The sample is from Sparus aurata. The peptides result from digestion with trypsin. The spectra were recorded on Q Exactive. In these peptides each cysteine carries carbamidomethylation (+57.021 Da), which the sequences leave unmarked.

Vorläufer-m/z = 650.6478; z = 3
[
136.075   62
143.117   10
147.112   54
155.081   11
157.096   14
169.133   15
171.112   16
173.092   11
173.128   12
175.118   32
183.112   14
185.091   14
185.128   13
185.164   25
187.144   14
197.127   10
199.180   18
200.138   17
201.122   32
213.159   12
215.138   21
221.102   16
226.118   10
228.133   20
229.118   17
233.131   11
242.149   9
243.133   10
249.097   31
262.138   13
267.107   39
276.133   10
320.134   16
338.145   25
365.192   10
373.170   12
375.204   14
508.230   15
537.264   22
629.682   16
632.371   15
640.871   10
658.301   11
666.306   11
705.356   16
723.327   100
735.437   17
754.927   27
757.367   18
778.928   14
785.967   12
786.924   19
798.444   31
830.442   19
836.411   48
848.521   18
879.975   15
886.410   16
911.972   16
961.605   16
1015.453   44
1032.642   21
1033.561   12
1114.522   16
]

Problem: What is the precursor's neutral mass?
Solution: The expression (m/z − 1.00728) × 3 evaluates to 1948.922 Da.

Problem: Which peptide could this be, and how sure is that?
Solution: SPTKDEVEEVIGEFQDK
Confidence in the match: confident

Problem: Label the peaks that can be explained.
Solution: 723.327: y6 | 147.112: y1 | 836.411: y7 | 1015.453: b9 | 537.264: y4 | 757.367: b7 | 1114.522: b10 | 886.410: b8 | 508.230: b9 2+ | 157.096: a2 | 185.091: b2 | 262.138: y2 | 373.170: y3-NH3 | 666.306: y5 | 658.301: b6

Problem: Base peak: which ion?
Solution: m/z 723.327 is y6: the last 6 residues (GEFQDK), charge 1+.